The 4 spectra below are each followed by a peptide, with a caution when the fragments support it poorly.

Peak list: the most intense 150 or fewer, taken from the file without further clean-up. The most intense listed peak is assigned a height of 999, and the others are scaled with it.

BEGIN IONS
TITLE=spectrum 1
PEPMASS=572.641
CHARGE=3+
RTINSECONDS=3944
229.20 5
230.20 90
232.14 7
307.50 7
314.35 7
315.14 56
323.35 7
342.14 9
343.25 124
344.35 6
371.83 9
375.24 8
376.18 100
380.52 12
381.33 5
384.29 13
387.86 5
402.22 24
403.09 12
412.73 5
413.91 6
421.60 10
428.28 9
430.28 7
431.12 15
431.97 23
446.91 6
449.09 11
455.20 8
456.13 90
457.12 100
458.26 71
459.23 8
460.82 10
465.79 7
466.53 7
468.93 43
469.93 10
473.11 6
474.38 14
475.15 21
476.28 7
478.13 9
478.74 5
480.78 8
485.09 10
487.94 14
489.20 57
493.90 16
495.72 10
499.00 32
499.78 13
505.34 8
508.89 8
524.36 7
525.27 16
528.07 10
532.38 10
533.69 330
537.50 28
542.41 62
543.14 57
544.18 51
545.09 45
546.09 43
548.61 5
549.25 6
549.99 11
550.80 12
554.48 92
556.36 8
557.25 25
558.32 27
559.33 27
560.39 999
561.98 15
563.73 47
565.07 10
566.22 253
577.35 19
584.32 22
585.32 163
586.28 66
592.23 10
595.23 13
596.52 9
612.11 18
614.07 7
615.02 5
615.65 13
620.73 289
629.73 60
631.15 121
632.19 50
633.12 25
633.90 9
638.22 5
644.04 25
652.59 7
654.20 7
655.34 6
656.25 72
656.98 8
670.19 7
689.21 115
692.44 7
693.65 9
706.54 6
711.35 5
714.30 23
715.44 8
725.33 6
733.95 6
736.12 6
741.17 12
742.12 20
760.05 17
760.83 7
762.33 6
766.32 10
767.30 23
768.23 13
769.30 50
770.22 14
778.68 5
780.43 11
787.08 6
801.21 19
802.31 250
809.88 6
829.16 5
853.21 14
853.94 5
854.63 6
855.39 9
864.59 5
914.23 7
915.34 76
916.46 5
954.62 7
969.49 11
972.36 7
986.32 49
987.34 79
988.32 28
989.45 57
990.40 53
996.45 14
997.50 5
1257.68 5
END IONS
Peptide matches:
  [+229.1629]-IYFLSTESSPQGR selected as M+2, 75%
  other, 25%
Measured neutral mass: 1714.901 Da (M+2 peak)
Assignments:
315.14,a1
343.25,b1
457.12,y4
533.69,b7-H2O++
542.41,b7++
566.22,parent-H2O+++
620.73,b9-H2O++ or b9-NH3++
631.15,y6
632.19,y6 13C

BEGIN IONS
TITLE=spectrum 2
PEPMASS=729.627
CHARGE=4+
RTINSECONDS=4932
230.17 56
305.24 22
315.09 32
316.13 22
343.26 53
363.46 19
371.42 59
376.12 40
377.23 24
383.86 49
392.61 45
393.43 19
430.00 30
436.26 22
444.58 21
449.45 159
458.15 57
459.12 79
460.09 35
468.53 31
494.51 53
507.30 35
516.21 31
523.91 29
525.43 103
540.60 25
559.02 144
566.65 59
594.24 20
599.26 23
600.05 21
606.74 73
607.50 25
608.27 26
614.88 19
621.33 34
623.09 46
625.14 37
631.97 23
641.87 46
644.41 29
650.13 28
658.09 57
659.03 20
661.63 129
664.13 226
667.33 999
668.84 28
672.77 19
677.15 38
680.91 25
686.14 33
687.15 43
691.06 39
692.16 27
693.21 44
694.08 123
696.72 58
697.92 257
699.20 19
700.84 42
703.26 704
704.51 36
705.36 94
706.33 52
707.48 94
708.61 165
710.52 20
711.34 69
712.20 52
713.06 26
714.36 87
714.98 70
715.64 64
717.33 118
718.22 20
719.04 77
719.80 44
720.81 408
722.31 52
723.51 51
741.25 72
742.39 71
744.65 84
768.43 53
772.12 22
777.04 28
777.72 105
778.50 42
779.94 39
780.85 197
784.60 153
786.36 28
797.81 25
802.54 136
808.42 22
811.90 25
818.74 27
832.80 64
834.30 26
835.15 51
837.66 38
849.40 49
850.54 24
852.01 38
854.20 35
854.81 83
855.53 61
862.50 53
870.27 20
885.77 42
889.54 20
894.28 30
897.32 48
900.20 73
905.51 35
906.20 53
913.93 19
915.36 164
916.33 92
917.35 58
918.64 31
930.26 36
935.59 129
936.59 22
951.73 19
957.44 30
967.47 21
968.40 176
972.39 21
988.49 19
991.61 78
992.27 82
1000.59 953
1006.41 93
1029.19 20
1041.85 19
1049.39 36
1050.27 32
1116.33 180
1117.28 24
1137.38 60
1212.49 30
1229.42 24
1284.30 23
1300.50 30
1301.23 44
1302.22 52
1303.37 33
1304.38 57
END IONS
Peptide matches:
  [+229.1629]-EVLGSSLPNNWQDISLDDGHMK[+229.1629] selected as M+2, 85%
  [+229.1629]-EVLGSSLPN[+0.9840]NWQDISLDDGHMK[+229.1629] selected as M+1, 5%
A deamidated peptide is hard to tell from a heavier isotope of the unmodified one.
Mods: a TMT 6/10/11-plex tag on the N-terminus and a TMT 6/10/11-plex tag on K22 | Elemental formula: C121[13C]8H203N31[15N]2O41S | Intensity explained: 19% | Bonds covered: 9 of 21 | Measured neutral mass: 2914.479 Da (M+2 peak)
Assignments (best match):
507.30,y2
559.02,y12+++
644.41,y3
667.33,y15+++
714.36,b11++
744.65,y11++
777.72,b12++
802.54,b6
915.36,b7
916.33,b7 13C
935.59,b15++
992.27,b16++

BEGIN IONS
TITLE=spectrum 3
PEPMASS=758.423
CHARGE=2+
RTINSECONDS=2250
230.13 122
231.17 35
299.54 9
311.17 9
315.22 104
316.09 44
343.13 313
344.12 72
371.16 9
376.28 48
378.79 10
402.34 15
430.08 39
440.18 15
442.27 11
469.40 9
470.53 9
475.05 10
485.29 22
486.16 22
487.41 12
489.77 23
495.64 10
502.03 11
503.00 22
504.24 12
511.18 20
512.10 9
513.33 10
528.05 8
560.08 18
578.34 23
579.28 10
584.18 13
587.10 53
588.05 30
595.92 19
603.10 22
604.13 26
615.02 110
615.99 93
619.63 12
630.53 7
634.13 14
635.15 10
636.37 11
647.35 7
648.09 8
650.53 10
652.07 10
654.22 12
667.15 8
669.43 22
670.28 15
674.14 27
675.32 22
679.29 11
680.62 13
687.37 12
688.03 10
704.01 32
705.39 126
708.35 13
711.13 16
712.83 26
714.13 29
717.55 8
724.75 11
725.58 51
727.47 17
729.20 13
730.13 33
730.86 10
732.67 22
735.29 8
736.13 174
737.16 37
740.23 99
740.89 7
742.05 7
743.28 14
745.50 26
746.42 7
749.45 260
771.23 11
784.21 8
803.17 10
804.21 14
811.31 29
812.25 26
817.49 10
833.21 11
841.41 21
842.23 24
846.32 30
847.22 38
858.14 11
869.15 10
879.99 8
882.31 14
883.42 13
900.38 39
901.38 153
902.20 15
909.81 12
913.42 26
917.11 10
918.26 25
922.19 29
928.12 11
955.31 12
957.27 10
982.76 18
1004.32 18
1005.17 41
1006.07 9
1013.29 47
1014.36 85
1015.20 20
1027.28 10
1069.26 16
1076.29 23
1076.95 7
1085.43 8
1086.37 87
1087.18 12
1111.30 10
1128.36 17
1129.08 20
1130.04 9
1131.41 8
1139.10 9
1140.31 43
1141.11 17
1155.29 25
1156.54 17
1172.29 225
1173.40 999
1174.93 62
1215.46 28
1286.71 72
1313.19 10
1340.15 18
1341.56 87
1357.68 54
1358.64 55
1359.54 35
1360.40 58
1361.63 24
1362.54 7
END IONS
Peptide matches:
  [+229.1629]-LPASATAATPTER selected as M+1, 99%
Mods: a TMT 6/10/11-plex tag on the N-terminus | Elemental formula: C62[13C]4H112N17[15N]O22 | Intensity explained: 15% | Bonds covered: 6 of 12 | Measured neutral mass: 1514.831 Da (M+1 peak)
Assignments:
315.22,a1
343.13,b1
511.18,b3
512.10,b3 13C
603.10,y5
674.14,y6
841.41,b7
846.32,y8
1013.29,b9
1155.29,y12-NH3
1172.29,y12

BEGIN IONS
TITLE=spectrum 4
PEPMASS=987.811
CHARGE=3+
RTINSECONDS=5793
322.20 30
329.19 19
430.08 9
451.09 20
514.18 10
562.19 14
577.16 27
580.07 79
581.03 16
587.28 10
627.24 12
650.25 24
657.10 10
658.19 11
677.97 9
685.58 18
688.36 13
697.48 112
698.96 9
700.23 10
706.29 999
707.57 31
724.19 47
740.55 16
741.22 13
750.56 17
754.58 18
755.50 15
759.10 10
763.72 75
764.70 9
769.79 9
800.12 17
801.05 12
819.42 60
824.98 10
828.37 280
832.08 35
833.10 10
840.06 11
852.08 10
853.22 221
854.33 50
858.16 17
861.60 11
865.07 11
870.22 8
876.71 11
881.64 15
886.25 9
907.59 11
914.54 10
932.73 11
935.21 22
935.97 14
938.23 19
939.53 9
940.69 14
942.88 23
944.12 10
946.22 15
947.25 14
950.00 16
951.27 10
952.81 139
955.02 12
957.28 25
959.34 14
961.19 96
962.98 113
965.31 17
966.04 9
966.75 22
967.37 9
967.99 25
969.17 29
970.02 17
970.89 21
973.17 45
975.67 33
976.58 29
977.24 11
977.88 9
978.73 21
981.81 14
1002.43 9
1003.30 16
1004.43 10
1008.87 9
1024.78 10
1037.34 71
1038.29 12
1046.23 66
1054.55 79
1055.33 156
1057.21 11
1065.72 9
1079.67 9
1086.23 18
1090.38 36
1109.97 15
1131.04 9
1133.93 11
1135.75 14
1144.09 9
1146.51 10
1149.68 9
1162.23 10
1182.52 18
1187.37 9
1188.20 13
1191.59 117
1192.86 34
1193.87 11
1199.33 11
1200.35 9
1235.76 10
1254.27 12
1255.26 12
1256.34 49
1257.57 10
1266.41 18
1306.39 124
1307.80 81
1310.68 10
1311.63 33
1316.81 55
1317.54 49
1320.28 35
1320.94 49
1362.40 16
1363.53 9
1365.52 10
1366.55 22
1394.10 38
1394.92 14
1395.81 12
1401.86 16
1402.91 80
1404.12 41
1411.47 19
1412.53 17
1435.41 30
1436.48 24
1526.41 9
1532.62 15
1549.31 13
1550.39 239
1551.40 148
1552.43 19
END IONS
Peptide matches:
  [+229.1629]-VTFFEPSPGDEN[+0.9840]GTSNK[+229.1629]DEEFR, 90%
  [+229.1629]-VTFFEPSPGDENGTSN[+0.9840]K[+229.1629]DEEFR, 5%
Localization is not certain.
Mods: a TMT 6/10/11-plex tag on the N-terminus, deamidation on N12 and a TMT 6/10/11-plex tag on K17 | Elemental formula: C124[13C]8H195N29[15N]2O46 | Intensity explained: 56% | Bonds covered: 10 of 21 | Measured neutral mass: 2960.411 Da
Assignments (best match):
577.16,b3
580.07,y4
581.03,y4 13C
697.48,y17-H2O+++ or y10-H2O++
706.29,y10++ or b4-H2O
724.19,b4
763.72,y11++
828.37,y12++
853.22,b5
854.33,b5 13C
962.98,y15++
1037.34,b7
1038.29,b7 13C
1055.33,y17++
1191.59,b18++ or b9
1192.86,y19++
1306.39,b10
1307.80,y21-H2O++
1316.81,y21++
1394.10,b21++
1435.41,b11
1436.48,b11 13C
1550.39,b12
1551.40,b12 13C

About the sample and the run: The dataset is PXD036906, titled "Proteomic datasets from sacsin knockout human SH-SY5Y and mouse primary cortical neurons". Taxon: Mus musculus. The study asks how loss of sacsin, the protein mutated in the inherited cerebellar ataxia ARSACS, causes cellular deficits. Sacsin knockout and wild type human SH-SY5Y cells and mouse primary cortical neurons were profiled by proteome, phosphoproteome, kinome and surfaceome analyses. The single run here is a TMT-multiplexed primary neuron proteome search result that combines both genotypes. Digest: trypsin. Fragmentation by CID. Low-resolution MS/MS; allow 0.5 m/z on fragment masses.